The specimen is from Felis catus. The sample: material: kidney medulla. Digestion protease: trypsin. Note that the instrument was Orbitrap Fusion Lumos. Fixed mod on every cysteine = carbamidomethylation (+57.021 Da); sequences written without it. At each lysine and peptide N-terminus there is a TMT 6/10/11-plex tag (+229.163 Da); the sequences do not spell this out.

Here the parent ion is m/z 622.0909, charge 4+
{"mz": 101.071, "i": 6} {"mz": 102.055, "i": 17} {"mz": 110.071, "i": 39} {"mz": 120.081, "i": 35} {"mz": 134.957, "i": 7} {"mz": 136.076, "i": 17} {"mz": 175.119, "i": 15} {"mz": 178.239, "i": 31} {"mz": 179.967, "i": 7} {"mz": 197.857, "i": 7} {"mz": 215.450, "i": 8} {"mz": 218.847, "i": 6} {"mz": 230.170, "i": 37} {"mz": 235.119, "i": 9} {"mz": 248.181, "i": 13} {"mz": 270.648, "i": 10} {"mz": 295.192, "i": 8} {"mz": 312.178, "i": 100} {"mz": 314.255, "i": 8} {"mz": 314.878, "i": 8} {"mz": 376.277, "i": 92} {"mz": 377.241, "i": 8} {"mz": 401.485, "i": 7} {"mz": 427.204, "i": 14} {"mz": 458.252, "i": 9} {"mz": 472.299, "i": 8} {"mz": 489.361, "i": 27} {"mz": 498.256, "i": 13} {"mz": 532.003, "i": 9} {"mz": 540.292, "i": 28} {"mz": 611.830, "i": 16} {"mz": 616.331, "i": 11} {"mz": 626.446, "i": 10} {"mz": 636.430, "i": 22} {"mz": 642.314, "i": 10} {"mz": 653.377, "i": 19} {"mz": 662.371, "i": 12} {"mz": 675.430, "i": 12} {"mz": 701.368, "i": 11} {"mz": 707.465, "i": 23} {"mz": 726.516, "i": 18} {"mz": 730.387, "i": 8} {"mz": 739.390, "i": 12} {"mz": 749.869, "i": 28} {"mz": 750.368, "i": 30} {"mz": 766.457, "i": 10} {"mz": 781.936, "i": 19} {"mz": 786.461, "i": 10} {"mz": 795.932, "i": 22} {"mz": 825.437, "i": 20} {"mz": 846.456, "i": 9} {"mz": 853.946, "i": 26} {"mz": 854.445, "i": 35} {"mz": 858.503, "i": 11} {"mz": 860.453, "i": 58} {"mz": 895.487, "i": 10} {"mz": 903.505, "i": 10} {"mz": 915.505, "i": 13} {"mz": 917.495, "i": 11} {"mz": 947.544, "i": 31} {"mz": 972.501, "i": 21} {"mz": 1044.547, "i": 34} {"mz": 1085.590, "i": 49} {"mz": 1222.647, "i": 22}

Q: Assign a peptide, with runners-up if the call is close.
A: FVEGYFLHPTGLELLLDHR - 0.99

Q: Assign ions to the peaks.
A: immonium E at 102.055 | immonium H at 110.071 | immonium F at 120.081 | immonium Y at 136.076 | y1+ at 175.119 | cleaved tag at 230.170 | int(HP) at 235.119 | y4++ at 270.648 | y2+ at 312.178 | b1+ at 377.241 | y3+ at 427.204 | int(PTGLE) at 498.256 | y4+ at 540.292 | b8++ at 611.830 | y5+ at 653.377 | b4+ at 662.371 | b11-H2O++ at 730.387 | b11++ at 739.390 | y6+ at 766.457 | b12++ at 795.932 | b5+ at 825.437 | b13++ at 860.453 | b6+ at 972.501 | b7+ at 1085.590 | b8+ at 1222.647
Further peaks fit a co-eluting peptide: VESLQEEIAFLK (3+, m/z 622.03): y1+ at 376.277 | y2+ at 489.361 | y3+ at 636.430 | y4+ at 707.465 | b5+ at 786.461 | b6+ at 915.505 | b7+ at 1044.547